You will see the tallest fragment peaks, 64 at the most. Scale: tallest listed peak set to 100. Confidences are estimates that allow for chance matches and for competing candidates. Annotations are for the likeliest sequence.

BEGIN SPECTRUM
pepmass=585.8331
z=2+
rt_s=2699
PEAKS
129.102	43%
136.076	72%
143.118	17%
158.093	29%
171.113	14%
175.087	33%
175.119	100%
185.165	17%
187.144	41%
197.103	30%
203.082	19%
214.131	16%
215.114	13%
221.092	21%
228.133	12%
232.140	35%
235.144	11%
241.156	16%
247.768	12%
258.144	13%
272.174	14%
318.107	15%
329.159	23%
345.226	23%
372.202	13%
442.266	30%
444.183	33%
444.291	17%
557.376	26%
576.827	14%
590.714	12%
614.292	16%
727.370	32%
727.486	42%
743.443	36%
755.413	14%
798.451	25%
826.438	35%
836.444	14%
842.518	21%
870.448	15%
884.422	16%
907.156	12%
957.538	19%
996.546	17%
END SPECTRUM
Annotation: 143.12 [AV-CO internal] | 158.09 [y1-NH3] | 171.11 [AV internal] | 175.12 [y1] | 197.10 [b2-NH3] | 214.13 [b2] | 215.11 [y2-NH3] | 232.14 [y2] | 329.16 [b3] | 345.23 [y3] | 444.18 [b4] | 444.29 [y4] | 557.38 [y5] | 576.83 [precursor-H2O²⁺] | 614.29 [b6] | 727.37 [b7] | 727.49 [y7] | 798.45 [a8] | 826.44 [b8] | 842.52 [y8] | 957.54 [y9] | 996.55 [b10]
Proposed sequence: GRDDAVLVIGR
P(correct): 99%
Runners-up: none close
Modifications: none
Molecular formula: C49H87N17O16
Theoretical neutral mass: 1169.6517 Da
Precursor mass error: -0.0 ppm
Share of listed intensity explained: 54%
Bonds covered: 8 of 10
Taxon: Salpingoeca rosetta
Order taken from the database: G1-R2, A5-V6

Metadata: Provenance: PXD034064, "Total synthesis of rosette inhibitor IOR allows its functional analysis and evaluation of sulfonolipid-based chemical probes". The protease used was trypsin.